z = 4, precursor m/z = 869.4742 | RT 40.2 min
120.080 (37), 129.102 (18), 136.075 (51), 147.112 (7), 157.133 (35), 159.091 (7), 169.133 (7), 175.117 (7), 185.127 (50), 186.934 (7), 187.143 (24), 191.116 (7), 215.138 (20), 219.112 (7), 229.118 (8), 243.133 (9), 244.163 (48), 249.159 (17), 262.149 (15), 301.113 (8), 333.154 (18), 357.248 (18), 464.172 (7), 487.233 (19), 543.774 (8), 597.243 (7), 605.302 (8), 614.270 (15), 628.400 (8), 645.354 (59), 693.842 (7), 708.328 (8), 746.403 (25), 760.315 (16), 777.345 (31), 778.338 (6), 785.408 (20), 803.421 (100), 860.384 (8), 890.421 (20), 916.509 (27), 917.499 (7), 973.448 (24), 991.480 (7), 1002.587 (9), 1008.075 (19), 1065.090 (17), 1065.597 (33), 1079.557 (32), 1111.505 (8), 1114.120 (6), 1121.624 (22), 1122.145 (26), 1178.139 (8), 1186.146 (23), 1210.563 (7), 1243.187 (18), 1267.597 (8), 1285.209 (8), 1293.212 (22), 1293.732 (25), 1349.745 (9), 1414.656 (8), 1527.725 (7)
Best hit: IAEDNAYITIELNTNNEVVIKKDFVTAVLPK, probability 90%
Monoisotopic mass: 3473.8658 Da
Intensity explained: 52%
Bond coverage: 13 of 30
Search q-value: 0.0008
Protein match: Sec translocon accessory complex subunit YajC (VC_0742, Q9KTY8)
Residues: 74-104
Protein's organism: Vibrio cholerae
Neutral mass: 3473.868 Da
Fragment annotation: imm F (120.080); y(1)-H2O (129.102); imm Y (136.075); y(1) (147.112); a(2) (157.133); b(2) (185.127); int. IT-CO (187.143); int. IT (215.138); int. EV (229.118); int. IE (243.133); y(2) (244.163); int. DNA (301.113); y(3) (357.248); int. DNAY (464.172); b(6)-NH3 (597.243); b(6) (614.270); y(6) (628.400); b(7)-NH3 (760.315); b(7) (777.345); b(8) (890.421); b(9)-H2O (973.448); b(9) (991.480); y(18)++ (1008.075); y(19)++ (1065.090); y(19)++ M+1 (1065.597); y(20)++ (1121.624); y(21)++ (1186.146); y(23)++ (1293.212); y(24)++ (1349.745)

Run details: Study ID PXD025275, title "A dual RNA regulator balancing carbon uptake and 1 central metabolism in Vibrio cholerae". Organism of origin: Vibrio cholerae O1 biovar El Tor str. N16961. Recorded for this sample: material: cell lysate immunoprecipitate; genotype: wild type with SPA-tagged vcdP over-expression plasmid; treatment: anti-FLAG pull-down; medium: LB; time: mid-log phase. Peptides were generated by digestion with trypsin. The spectra come from Q Exactive Plus, and fragmentation was by HCD.